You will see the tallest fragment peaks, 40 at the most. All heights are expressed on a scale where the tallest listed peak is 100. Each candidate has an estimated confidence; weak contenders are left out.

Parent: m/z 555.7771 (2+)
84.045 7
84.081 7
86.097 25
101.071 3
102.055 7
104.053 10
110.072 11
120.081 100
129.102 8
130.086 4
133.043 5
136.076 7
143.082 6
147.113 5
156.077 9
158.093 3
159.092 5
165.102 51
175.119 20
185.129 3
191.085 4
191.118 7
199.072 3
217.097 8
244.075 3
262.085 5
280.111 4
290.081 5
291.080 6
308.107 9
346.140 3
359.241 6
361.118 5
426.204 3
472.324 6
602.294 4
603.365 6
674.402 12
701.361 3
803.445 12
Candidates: {"FC[Carbamidomethyl]EAMIAIR": "firm, 99%"}
Molecular formula: C48H79N13O13S2; Explained intensity: 61%; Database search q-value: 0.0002; Stretches of unproven order: F1-C2, A7-I8
Peak identities: 175.119 is y1 +R | 359.241 is y3 +AI | 472.324 is y4 +I | 603.365 is y5 +M | 674.402 is y6 +A | 803.445 is y7 +E | 308.107 is b2 +FC[Carbamidomethyl] | 158.093 is y1-NH3 | 280.111 is a2 | 185.129 is int IA | 262.085 is int C[Carbamidomethyl]E-CO | 290.081 is int C[Carbamidomethyl]E | 361.118 is int C[Carbamidomethyl]EA | 84.045 is imm E-H2O | 86.097 is imm L/I | 102.055 is imm E | 104.053 is imm M | 120.081 is imm F | 133.043 is imm C(cam)

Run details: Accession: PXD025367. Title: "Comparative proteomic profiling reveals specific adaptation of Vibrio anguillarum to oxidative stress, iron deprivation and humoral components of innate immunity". The sample originates from Vibrio anguillarum. Digested with trypsin. Spectra from Q Exactive, fragmentation method HCD.